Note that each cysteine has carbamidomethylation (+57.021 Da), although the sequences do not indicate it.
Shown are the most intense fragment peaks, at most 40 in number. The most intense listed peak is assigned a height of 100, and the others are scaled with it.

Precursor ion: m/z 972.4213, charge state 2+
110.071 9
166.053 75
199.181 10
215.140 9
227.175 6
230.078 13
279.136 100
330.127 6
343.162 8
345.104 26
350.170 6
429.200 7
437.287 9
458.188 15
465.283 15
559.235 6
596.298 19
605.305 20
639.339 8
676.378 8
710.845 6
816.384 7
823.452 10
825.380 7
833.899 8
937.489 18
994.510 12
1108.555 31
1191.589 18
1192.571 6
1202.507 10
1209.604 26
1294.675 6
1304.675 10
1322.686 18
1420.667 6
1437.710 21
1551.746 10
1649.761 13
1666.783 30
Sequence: EAEVVLCGGTESM[+15.9949]SQAPY (60%)
Ions assigned:
279.14  y2
350.17  y3
330.13  b3
429.20  b4

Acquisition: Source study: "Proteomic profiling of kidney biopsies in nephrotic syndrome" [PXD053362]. Derived from Homo sapiens. Sample details: material: laser-microdissected kidney biopsy tissue (FFPE); clinical group: idiopathic nephrotic syndrome. Peptides were generated by digestion with trypsin. Peptides were fragmented with HCD and the spectra were recorded on Orbitrap Exploris 480.